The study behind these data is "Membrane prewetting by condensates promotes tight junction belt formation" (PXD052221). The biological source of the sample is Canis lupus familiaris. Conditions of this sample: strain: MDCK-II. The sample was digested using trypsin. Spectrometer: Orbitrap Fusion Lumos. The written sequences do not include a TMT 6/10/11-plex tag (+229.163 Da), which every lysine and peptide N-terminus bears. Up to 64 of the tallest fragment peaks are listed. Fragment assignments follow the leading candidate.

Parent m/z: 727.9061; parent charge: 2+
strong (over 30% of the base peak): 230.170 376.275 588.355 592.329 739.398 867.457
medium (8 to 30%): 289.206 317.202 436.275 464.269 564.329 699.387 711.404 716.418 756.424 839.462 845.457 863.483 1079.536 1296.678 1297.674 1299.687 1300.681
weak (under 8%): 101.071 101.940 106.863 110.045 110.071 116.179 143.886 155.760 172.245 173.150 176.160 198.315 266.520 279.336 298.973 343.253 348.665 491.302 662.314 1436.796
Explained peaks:
  101.071 immonium Q
  230.170 intact tag
  289.206 a1
  317.202 b1
  376.275 y1
  436.275 a2
  464.269 b2
  491.302 y2
  564.329 a3
  588.355 y3
  592.329 b3
  699.387 y4-NH3
  711.404 a4
  716.418 y4
  739.398 b4
  839.462 a5
  863.483 y5
  867.457 b5
  1079.536 b7
Candidate: SFQFQPDK
Confidence in the match: 99%
Modified residues: only the fixed ones
Calculated mass: 1453.7971 Da
Error: +0.4 ppm
Matched intensity: 74%
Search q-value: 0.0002
Taxon: Canis lupus
Neutral mass: 1453.798 Da
Residues whose order the peaks leave open: none